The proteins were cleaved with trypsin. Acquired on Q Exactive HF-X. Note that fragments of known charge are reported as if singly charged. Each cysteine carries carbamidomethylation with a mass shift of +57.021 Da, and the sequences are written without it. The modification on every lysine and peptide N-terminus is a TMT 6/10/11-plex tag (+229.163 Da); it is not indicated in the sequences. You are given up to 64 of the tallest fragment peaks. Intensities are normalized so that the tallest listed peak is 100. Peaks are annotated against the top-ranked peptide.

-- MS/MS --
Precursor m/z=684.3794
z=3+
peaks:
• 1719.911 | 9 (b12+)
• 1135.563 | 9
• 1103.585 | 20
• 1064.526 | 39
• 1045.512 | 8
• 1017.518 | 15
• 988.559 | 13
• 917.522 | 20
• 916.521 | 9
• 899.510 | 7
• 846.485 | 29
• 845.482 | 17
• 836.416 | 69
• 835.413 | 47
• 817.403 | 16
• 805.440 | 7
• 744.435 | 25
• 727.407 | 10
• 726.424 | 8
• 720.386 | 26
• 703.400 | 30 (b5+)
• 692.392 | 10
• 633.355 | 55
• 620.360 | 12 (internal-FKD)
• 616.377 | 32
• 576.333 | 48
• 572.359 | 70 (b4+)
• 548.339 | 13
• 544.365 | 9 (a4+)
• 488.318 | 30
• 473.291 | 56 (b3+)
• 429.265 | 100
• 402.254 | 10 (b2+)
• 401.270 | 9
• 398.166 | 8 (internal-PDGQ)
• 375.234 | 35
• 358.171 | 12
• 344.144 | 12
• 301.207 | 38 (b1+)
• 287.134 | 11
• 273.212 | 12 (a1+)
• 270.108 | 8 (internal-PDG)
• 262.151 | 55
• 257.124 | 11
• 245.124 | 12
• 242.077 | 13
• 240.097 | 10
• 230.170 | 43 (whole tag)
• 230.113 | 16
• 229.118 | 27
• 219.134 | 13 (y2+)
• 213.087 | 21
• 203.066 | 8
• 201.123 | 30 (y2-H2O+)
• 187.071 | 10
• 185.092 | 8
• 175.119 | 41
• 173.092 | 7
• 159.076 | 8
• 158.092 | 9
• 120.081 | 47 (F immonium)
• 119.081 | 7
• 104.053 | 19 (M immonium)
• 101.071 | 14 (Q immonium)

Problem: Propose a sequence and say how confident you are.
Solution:
* ATAVMPDGQFKDISL (near certain, 99%)